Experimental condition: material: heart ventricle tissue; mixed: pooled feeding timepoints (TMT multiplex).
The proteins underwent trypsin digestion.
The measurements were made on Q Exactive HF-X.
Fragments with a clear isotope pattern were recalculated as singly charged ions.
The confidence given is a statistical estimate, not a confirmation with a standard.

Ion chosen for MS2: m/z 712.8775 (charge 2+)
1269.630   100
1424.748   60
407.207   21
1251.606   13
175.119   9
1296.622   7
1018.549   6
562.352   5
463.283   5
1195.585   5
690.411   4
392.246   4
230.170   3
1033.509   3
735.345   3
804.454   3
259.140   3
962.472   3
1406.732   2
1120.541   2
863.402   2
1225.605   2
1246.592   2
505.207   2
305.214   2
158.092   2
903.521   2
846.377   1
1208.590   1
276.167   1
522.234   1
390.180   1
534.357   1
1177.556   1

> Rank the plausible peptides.
1. (+304.21)-SAVQGGVDMTR - secure, 99%

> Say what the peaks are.
parent = 1424.748; y3 = 407.207; y1 = 175.119; b8 = 1018.549; b3 = 562.352; b2 = 463.283; b4 = 690.411; b1 = 392.246; y10 = 1033.509; y7 = 735.345; b6 = 804.454; y2-NH3 = 259.140; y9 = 962.472; y8 = 863.402; y4-NH3 = 505.207; cleaved tag = 305.214; y1-NH3 = 158.092; b7 = 903.521; y8-NH3 = 846.377; y2 = 276.167; y4 = 522.234; y3-NH3 = 390.180; a3 = 534.357

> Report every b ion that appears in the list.
b1, b2, b3, b4, b6, b7 and b8.